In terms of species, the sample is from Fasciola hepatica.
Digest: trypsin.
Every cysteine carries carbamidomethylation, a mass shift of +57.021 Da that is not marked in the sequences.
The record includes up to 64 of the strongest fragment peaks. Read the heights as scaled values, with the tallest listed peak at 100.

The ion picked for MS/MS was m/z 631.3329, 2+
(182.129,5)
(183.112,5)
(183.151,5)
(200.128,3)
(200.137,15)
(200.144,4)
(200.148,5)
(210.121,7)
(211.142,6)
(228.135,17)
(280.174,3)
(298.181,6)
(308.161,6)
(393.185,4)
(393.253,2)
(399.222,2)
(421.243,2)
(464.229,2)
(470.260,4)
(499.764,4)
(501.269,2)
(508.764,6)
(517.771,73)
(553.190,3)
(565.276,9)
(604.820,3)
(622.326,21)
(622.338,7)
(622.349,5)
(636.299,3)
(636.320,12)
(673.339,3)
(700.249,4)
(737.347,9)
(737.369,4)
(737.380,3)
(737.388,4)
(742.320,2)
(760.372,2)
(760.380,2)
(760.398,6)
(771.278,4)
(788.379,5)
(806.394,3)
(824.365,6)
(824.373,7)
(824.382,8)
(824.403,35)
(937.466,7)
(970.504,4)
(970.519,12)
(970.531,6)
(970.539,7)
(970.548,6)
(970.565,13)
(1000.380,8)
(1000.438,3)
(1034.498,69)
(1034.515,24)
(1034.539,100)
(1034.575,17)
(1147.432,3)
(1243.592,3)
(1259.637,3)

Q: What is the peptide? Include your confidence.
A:
1) QVPLSTATAM(+15.99)AR (99%)

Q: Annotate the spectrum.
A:
- y3, 393.185
- y4, 464.229
- y5, 565.276
- y6, 636.320
- y7, 737.369
- y8, 824.403
- y9, 937.466
- y10, 1034.539
- y10^2+, 517.771
- b2, 228.135
- y8-64, 760.398
- y8-18, 806.394
- y10-64, 970.539
- y10-18^2+, 508.764
- b2-18, 210.121
- b3-17, 308.161
- b4-17, 421.243
- a2, 200.137
- precursor-18^2+, 622.326
- internal-PLSTA, 470.260

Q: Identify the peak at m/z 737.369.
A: m/z 737.369, ion y7, the last 7 residues (TATAMAR), charge 1+.